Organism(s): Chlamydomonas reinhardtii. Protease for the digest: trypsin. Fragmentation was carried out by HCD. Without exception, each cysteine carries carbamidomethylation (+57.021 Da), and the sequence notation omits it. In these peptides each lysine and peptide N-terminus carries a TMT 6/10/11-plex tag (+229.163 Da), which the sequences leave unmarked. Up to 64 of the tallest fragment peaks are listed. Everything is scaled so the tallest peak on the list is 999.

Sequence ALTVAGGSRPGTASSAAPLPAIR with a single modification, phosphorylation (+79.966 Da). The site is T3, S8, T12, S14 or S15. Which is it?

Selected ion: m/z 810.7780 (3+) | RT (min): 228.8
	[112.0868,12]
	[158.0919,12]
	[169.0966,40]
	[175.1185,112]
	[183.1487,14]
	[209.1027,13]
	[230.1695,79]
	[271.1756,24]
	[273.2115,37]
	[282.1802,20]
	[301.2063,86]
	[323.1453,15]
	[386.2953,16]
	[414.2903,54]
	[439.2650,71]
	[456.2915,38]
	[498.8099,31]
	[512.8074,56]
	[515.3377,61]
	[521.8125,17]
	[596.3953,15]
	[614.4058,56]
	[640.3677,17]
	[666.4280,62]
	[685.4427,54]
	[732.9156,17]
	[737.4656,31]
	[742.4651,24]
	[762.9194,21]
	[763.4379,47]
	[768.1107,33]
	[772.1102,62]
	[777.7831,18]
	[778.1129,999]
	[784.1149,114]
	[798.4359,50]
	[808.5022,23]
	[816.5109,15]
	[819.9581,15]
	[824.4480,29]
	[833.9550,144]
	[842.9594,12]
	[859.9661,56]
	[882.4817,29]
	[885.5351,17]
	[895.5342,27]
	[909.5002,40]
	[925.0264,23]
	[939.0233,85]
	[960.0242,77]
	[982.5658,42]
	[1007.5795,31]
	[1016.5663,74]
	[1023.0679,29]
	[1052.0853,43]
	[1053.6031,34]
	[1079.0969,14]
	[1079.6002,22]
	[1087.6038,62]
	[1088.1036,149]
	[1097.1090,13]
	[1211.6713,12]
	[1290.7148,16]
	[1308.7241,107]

The modified residue is S8: ALTVAGGS(ph)RPGTASSAAPLPAIR. It is S8, and not T12, that fits y(15)^2+ at 732.9156, y(13) at 1211.6713 and y(14) at 1308.7241. When tested against b(3) at 515.3377, b(4) at 614.4058 and b(5) at 685.4427, the placement at S8 holds and the placement at T3 does not. Localization to S8 is in line with y(10) at 982.5658, y(11) at 1053.6031 and y(14) at 1308.7241; localization to S14 is not.

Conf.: 0.99
Identified fragments:
- 112.09: immonium R-NH3
- 158.09: y(1)-NH3
- 169.10: AP internal
- 175.12: y(1)
- 230.17: cleaved tag
- 271.18: y(2)-NH3
- 273.21: a(1)
- 282.18: APL internal
- 301.21: b(1)
- 386.30: a(2)
- 414.29: b(2)
- 439.27: y(4)-NH3
- 456.29: y(4)
- 512.81: b(9)-H3PO4^2+
- 515.34: b(3)
- 596.40: b(4)-H2O
- 614.41: b(4)
- 640.37: b(12)-H3PO4^2+
- 666.43: y(6)
- 685.44: b(5)
- 732.92: y(15)^2+
- 737.47: y(7)
- 742.47: b(6)
- 762.92: b(15)-H3PO4^2+
- 778.11: precursor-H3PO4^3+
- 798.44: b(16)-H3PO4^2+
- 808.50: y(8)
- 824.45: y(18)-H3PO4^2+
- 833.96: b(17)-H3PO4^2+
- 859.97: y(19)-H3PO4^2+
- 882.48: b(18)-H3PO4^2+
- 895.53: y(9)
- 909.50: y(20)-H3PO4^2+
- 939.02: b(19)-H3PO4^2+
- 960.02: y(21)-H3PO4^2+
- 982.57: y(10)
- 1016.57: y(22)-H3PO4^2+
- 1023.07: b(21)-H3PO4^2+
- 1053.60: y(11)
- 1079.60: b(22)-H3PO4^2+
- 1211.67: y(13)
- 1290.71: y(14)-H2O
- 1308.72: y(14)